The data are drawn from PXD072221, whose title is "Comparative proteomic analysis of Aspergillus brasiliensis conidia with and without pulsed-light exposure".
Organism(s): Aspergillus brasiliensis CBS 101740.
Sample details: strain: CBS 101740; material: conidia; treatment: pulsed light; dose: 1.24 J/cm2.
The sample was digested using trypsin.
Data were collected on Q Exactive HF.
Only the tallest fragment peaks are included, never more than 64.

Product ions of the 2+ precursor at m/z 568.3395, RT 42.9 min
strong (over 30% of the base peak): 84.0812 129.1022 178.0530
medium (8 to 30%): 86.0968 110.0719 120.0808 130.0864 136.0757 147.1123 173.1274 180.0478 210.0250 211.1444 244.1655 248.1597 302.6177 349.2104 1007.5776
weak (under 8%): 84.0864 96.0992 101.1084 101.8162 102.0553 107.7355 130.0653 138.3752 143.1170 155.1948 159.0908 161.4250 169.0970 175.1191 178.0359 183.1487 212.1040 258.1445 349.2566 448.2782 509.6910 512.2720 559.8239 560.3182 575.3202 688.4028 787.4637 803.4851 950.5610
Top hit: KGFLEIVTTK - 99%
Mods: none; Chemical formula: C53H90N12O15; Monoisotopic mass: 1134.6649 Da; Explained intensity: 51%; From protein: Superoxide dismutase (ASPBRDRAFT_39460, A0A1L9URV2); Location: 140-149; Species: Aspergillus brasiliensis; Observed mass: 1134.664 Da
Peak identities: 129.1022 y1-H2O, 84.0812 imm K-NH3, 86.0968 imm L/I, 147.1123 y1, 120.0808 imm F, 349.2104 y3, 248.1597 y2, 1007.5776 y9, 130.0864 y1-NH3, 688.4028 b6, 559.8239 p-NH3^2, 575.3202 b5, 169.0970 b2-NH3, 787.4637 b7, 448.2782 y4, 101.1084 a1, 803.4851 y7, 950.5610 y8, 102.0553 imm E